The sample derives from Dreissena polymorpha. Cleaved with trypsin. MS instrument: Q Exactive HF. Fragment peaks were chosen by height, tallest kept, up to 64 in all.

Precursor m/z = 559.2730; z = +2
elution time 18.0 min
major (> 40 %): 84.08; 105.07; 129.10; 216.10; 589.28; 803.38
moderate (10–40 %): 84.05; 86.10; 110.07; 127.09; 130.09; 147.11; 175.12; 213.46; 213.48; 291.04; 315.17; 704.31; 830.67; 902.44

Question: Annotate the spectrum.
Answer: 175.12 y1 +R; 589.28 y5; 704.31 y6 +D; 803.38 y7 +V; 902.44 y8 +V; 216.10 b2 +SQ; 315.17 b3 +V; 84.05 imm Q-NH3; 110.07 imm H

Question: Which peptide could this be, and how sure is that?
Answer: SQVVDYGHGR, 99%

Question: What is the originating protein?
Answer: WW domain-containing protein (DPMN_000681, A0A9D4MIG9), residues 554 to 563.

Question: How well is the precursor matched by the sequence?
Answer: That is an error of +0.2 ppm, since the calculated m/z is 559.2729.

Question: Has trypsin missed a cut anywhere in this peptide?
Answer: None.

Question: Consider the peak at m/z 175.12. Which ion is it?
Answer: That's y1 at m/z 175.12, in other words the last residue (R), charge 1+.